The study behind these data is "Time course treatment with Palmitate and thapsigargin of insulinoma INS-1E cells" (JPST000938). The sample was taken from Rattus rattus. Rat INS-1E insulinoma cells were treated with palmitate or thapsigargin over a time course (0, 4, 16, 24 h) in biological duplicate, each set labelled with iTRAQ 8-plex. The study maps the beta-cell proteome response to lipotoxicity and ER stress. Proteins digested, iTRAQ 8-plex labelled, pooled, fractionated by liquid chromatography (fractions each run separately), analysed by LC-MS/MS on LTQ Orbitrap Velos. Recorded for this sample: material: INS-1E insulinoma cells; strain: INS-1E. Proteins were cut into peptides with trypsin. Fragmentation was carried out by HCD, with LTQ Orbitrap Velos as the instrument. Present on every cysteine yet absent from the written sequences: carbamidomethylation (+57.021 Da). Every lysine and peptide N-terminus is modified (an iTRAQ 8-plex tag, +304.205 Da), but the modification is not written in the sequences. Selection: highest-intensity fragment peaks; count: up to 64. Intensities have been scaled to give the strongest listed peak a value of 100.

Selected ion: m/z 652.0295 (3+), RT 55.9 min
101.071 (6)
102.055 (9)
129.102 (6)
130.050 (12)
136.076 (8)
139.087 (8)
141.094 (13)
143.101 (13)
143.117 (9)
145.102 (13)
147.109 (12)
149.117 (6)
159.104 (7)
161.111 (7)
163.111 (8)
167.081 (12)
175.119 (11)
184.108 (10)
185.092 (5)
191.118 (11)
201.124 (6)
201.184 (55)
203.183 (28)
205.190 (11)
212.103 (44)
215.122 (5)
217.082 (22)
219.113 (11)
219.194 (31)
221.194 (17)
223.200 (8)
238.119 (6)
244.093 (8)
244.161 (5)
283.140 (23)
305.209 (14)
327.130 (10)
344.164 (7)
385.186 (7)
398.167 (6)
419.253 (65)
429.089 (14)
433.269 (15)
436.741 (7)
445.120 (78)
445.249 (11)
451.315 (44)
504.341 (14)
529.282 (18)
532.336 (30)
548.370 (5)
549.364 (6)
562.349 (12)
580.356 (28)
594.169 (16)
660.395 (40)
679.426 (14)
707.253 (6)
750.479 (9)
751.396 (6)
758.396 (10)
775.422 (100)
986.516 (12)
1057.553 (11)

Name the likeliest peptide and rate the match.
NLQDPNAFAVEK (99%)

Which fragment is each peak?
451.315 (y1); 580.356 (y2); 679.426 (y3); 419.253 (b1); 532.336 (b2); 660.395 (b3); 775.422 (b4); 986.516 (b6); 1057.553 (b7); 562.349 (y2-H2O); 758.396 (b4-NH3); 504.341 (a2); 283.140 (int. PNA); 327.130 (int. DPN); 398.167 (int. DPNA); 101.071 (immonium Q); 102.055 (immonium E); 305.209 (whole tag)

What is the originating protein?
Nuclear protein in the AT region (Predicted) (Npat, A6J4J5, Rattus norvegicus), residues 232 to 243.

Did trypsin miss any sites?
No missed sites.

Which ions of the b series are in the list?
b1, b2, b3, b4, b6 and b7.